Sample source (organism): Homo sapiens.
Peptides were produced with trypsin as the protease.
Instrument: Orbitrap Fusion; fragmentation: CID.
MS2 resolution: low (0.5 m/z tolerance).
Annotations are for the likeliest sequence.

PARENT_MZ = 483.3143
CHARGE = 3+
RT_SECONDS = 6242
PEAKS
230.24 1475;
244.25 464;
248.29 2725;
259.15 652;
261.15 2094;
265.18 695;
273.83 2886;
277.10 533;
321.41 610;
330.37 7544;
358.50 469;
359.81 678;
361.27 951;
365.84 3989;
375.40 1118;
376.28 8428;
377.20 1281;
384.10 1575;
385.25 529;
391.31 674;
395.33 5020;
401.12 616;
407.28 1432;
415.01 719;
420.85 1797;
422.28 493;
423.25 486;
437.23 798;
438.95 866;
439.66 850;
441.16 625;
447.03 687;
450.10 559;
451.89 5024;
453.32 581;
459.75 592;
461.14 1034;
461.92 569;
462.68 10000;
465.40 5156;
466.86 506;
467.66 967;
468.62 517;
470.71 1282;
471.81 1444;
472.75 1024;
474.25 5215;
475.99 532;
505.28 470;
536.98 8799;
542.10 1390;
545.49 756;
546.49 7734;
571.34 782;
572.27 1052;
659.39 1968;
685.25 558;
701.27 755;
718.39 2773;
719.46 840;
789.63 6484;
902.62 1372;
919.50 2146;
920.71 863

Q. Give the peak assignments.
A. y1 +K[TMT6plex] 376.28 | y2 +K[Acetyl] 546.49 | y2^2+ 273.83 | y3 +I 659.39 | y3^2+ 330.37 | y4^2+ +A 365.84 | y5^2+ +F 439.66 | b3 +[TMT6plex]-DII 571.34 | b4 +F 718.39 | b4^2+ 359.81 | b5 +A 789.63 | b5^2+ 395.33 | b6 +I 902.62 | b6^2+ 451.89 | b7^2+ +K[Acetyl] 536.98 | y1 M+1 377.20 | b4 M+1 719.46

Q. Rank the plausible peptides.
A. [TMT6plex]-DIIFAIK[Acetyl]K[TMT6plex] - 98%